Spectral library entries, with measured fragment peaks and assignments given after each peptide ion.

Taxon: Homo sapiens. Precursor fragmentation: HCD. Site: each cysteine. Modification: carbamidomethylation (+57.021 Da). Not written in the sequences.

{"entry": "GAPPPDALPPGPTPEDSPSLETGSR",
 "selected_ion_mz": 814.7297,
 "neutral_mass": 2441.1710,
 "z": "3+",
 "mz_array": [126.05, 136.08, 169.10, 171.11, 175.12, 185.09, 195.11, 199.11, 213.09, 226.12, 227.10, 252.13, 284.12, 310.14, 319.17, 323.17, 335.17, 342.13, 344.69, 353.18, 376.15, 381.17, 397.21, 406.20, 406.25, 407.19, 411.15, 420.22, 422.24, 423.72, 429.16, 432.22, 450.23, 466.27, 478.23, 494.26, 495.26, 497.77, 506.78, 520.77, 549.26, 560.29, 563.32, 573.30, 578.29, 582.66, 591.31, 606.29, 622.32, 628.79, 630.32, 637.80, 648.33, 658.32, 662.35, 676.33, 677.33, 688.37, 689.36, 691.38, 701.36, 719.37, 727.84, 728.35, 733.69, 749.38, 765.36, 766.04, 791.36, 804.88, 816.42, 828.42, 840.39, 842.44, 844.41, 846.43, 850.41, 853.40, 860.38, 862.41, 878.39, 918.95, 932.01, 933.46, 943.50, 970.50, 996.52, 1022.53, 1030.48, 1040.54, 1048.49, 1109.03, 1109.54, 1159.53, 1168.60, 1177.53, 1256.57, 1274.59, 1375.63, 1529.70],
 "intensity_array": [0.027, 0.022, 0.016, 0.039, 0.028, 0.023, 0.035, 0.092, 0.026, 0.043, 0.085, 0.048, 0.029, 0.033, 0.034, 0.033, 0.031, 0.076, 0.033, 0.029, 0.016, 0.027, 0.015, 0.030, 0.015, 0.125, 0.021, 0.111, 0.056, 0.118, 0.077, 0.091, 0.219, 0.027, 0.066, 0.070, 0.038, 0.021, 0.018, 0.024, 0.074, 0.015, 0.064, 0.076, 0.016, 0.016, 0.301, 0.045, 0.046, 0.086, 0.015, 0.424, 0.048, 0.018, 0.048, 0.064, 0.024, 0.037, 0.016, 0.132, 0.055, 0.418, 0.026, 0.030, 0.021, 0.091, 0.016, 0.063, 0.107, 0.024, 0.041, 0.015, 0.026, 0.113, 0.025, 0.393, 0.016, 0.157, 0.024, 1.000, 0.074, 0.015, 0.040, 0.236, 0.023, 0.040, 0.020, 0.027, 0.015, 0.107, 0.180, 0.023, 0.035, 0.020, 0.082, 0.067, 0.028, 0.295, 0.018, 0.022],
 "ion": ["", "", "internal AP", "internal PT-CO", "y1", "internal SP", "internal PP", "internal PT", "internal PD", "b3", "internal PE", "internal PPG", "internal PDA", "internal PPD", "y3", "b4", "", "internal PED", "", "internal PGPT", "", "internal PPDA", "internal PDAL", "", "", "internal PPPD", "", "b5", "", "y8++", "internal PEDS", "", "internal PPGPT", "", "internal PPPDA", "internal PPDAL", "", "", "", "", "y5", "", "", "", "a7", "", "internal PPPDAL", "b7", "", "y12-H2O++", "", "y12++", "", "", "y6", "", "", "", "", "a8", "b8-H2O", "b8", "y14-H2O++", "", "", "y7", "y15++", "", "", "y16-H2O++", "b9", "y8-H2O", "", "", "", "y8", "", "y17-H2O++", "", "y17++", "", "y18++", "", "y9", "", "b11", "", "", "y10-H2O", "", "y10", "y22++", "y22++ 13C", "", "b13", "y11", "y12-H2O", "y12", "y13", "y15"]}
Match probability: 99%

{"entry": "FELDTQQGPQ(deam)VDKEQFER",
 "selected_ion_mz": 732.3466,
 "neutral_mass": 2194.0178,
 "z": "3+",
 "mz_array": [101.07, 102.06, 110.07, 115.09, 120.08, 129.07, 129.10, 136.08, 143.12, 147.08, 147.11, 158.09, 168.08, 169.13, 171.11, 175.12, 197.13, 201.12, 212.10, 226.12, 240.10, 242.15, 244.17, 258.11, 266.11, 267.11, 283.14, 304.16, 325.19, 331.17, 341.18, 345.17, 356.15, 366.18, 380.19, 394.17, 401.71, 435.24, 451.23, 458.25, 465.21, 465.25, 481.23, 493.20, 493.24, 499.77, 536.25, 564.24, 568.35, 579.29, 580.29, 589.32, 590.30, 607.28, 608.28, 618.29, 638.32, 638.82, 639.32, 639.38, 646.32, 661.29, 663.31, 667.33, 667.83, 681.83, 689.33, 690.83, 691.33, 705.34, 708.33, 709.33, 713.84, 714.34, 722.36, 722.85, 768.42, 774.37, 802.41, 836.43, 837.43, 840.91, 866.41, 869.48, 892.48, 893.47, 915.49, 928.00, 951.45, 952.46, 960.95, 982.55, 1050.53, 1051.53, 1117.51, 1179.58, 1230.59, 1276.64, 1277.64, 1291.76],
 "intensity_array": [0.049, 0.035, 0.062, 0.035, 0.054, 0.035, 0.068, 0.029, 0.089, 0.018, 0.030, 0.023, 0.030, 0.023, 0.059, 0.155, 0.019, 0.019, 0.019, 0.091, 0.045, 0.039, 0.043, 0.023, 0.028, 0.023, 0.110, 0.021, 0.037, 0.046, 0.021, 0.034, 0.023, 0.042, 0.018, 0.097, 0.064, 0.018, 0.026, 0.024, 0.028, 0.022, 0.022, 0.062, 0.020, 0.033, 0.043, 0.102, 0.090, 0.046, 0.049, 0.019, 0.038, 0.018, 0.021, 0.075, 0.020, 0.168, 0.173, 0.050, 0.027, 0.035, 0.026, 0.066, 0.091, 0.037, 0.023, 0.027, 0.030, 0.019, 0.048, 0.063, 0.046, 0.100, 0.317, 1.000, 0.036, 0.031, 0.032, 0.059, 0.109, 0.022, 0.020, 0.070, 0.135, 0.047, 0.025, 0.019, 0.098, 0.225, 0.030, 0.025, 0.034, 0.095, 0.042, 0.021, 0.019, 0.038, 0.038, 0.029],
 "ion": ["immonium Q", "immonium E", "", "", "immonium F", "", "", "", "", "", "", "y1-NH3", "", "", "", "y1", "", "", "", "y3++", "", "", "", "", "", "", "internal QGP", "y2", "", "", "", "", "", "", "", "", "", "", "y3", "", "", "", "", "", "", "", "", "", "", "y4", "", "", "y9++", "", "", "", "", "y10++", "y10++ 13C", "", "", "", "", "y11++", "y11++ 13C", "", "", "", "", "", "y5", "", "", "", "y12-H2O++", "", "", "", "", "y6", "", "", "", "", "", "", "", "", "y7", "", "", "", "y8", "", "", "y9", "", "y10", "y10 13C", ""]}
Match probability: 95%

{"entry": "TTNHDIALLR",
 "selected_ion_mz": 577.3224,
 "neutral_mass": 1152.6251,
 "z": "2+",
 "mz_array": [110.07, 120.08, 129.10, 130.09, 136.08, 143.12, 147.11, 157.10, 158.09, 167.06, 169.10, 169.13, 171.15, 175.11, 175.12, 183.15, 185.09, 197.13, 201.12, 203.10, 211.15, 215.14, 217.14, 224.11, 229.12, 233.10, 235.08, 235.11, 235.15, 239.10, 243.13, 244.17, 245.13, 246.16, 251.15, 252.11, 253.09, 255.02, 271.18, 272.17, 275.21, 284.01, 285.01, 288.20, 299.06, 336.19, 355.07, 369.23, 375.20, 401.29, 418.99, 419.25, 426.21, 450.24, 454.21, 454.98, 459.25, 467.76, 472.33, 476.27, 484.73, 491.79, 504.24, 518.28, 522.27, 523.28, 526.80, 532.29, 536.27, 537.79, 546.31, 555.31, 559.81, 568.31, 568.81, 569.24, 569.30, 585.41, 651.31, 653.31, 680.34, 682.32, 700.44, 709.44, 712.47, 738.34, 753.36, 758.38, 767.38, 786.44, 797.40, 800.37, 816.92, 837.50, 849.41, 866.44, 892.45, 911.43, 951.54, 1144.53],
 "intensity_array": [0.238, 0.209, 0.353, 0.146, 0.184, 0.042, 0.165, 0.096, 0.037, 0.036, 0.046, 0.203, 0.168, 0.111, 0.443, 0.034, 0.045, 0.105, 0.144, 0.110, 0.038, 0.105, 0.074, 0.074, 0.036, 0.040, 0.045, 0.041, 0.080, 0.179, 0.035, 0.040, 0.035, 0.075, 0.089, 0.085, 0.088, 0.035, 0.038, 0.045, 0.035, 0.069, 0.250, 0.071, 0.127, 0.047, 1.000, 0.095, 0.042, 0.079, 0.061, 0.590, 0.109, 0.098, 0.039, 0.114, 0.186, 0.123, 0.279, 0.402, 0.046, 0.042, 0.092, 0.157, 0.036, 0.040, 0.148, 0.043, 0.085, 0.035, 0.110, 0.109, 0.112, 0.110, 0.307, 0.161, 0.178, 0.522, 0.046, 0.039, 0.087, 0.105, 0.813, 0.086, 0.033, 0.032, 0.034, 0.041, 0.341, 0.078, 0.035, 0.038, 0.094, 0.345, 0.041, 0.082, 0.167, 0.074, 0.345, 0.032],
 "ion": ["immonium H", "", "", "", "", "", "", "", "y1-NH3", "", "", "", "", "a2", "y1", "", "b2-H2O", "", "internal DI-CO", "b2", "", "", "", "internal NH-CO", "internal DI", "", "", "", "", "", "", "", "", "", "", "internal NH", "internal HD", "", "y2-NH3", "", "", "", "", "y2", "", "", "", "", "", "y3", "", "y7++", "a4", "", "b4", "", "", "y8-NH3++", "y4", "y8++", "", "", "", "y9-NH3++", "", "", "y9++", "", "", "", "", "", "", "precursor-H2O++", "precursor-NH3++", "", "", "y5", "", "", "", "b6", "y6", "", "", "", "b7", "", "", "", "", "", "", "y7", "b8-NH3", "b8", "", "", "y8", ""]}
Match probability: 99%

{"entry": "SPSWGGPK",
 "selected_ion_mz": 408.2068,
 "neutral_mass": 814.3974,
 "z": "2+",
 "mz_array": [123.89, 129.10, 130.06, 132.08, 147.11, 157.09, 157.10, 159.09, 185.09, 209.86, 226.15, 244.17, 246.12, 254.11, 284.56, 301.19, 302.23, 358.21, 364.69, 467.31, 544.29, 548.75, 608.11, 613.31, 631.32, 728.37],
 "intensity_array": [0.014, 0.048, 0.013, 0.018, 0.036, 0.033, 0.404, 0.040, 0.303, 0.022, 0.051, 0.152, 0.025, 0.040, 0.022, 0.122, 0.024, 0.368, 0.597, 0.024, 0.299, 0.025, 0.025, 0.055, 1.000, 0.095],
 "ion": ["", "y1-H2O", "", "", "y1", "", "a2", "immonium W", "b2", "", "y2-H2O", "y2", "", "b3-H2O", "", "y3", "", "y4", "y7++", "", "y5", "", "", "y6-H2O", "y6", "y7"]}
Match probability: 99%